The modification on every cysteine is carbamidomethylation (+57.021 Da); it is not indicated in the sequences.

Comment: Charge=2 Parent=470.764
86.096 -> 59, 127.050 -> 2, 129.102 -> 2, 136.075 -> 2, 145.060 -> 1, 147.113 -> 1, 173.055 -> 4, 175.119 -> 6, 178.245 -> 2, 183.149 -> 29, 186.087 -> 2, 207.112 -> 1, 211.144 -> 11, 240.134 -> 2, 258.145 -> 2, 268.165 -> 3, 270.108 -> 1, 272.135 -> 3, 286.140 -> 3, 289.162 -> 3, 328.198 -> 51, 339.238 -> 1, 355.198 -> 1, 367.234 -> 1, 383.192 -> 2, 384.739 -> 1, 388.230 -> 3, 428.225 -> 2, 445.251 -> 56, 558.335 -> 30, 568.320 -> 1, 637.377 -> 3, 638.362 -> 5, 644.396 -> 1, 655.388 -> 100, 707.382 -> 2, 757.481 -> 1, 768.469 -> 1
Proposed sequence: GDIPIGVNR (firm)
Formula: C40H69N13O13
Monoisotopic mass: 939.5138 Da
Explained intensity: 94%
Bonds covered: 7 of 8
Annotation: L/I immonium (86.096) | a2 (145.060) | b2 (173.055) | y1 (175.119) | IP-CO internal (183.149) | IP internal (211.144) | a3 (258.145) | PIG internal (268.165) | y2-NH3 (272.135) | b3 (286.140) | y2 (289.162) | y6++ (328.198) | a4 (355.198) | PIGV internal (367.234) | b4 (383.192) | y7++ (384.739) | y3 (388.230) | y4-NH3 (428.225) | y4 (445.251) | y5 (558.335) | y6-NH3 (638.362) | y6 (655.388) | y7 (768.469)

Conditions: The sample originates from Prevotella intermedia ATCC 25611 = DSM 20706. Digestion was done with trypsin. Which instrument? Orbitrap Fusion Lumos.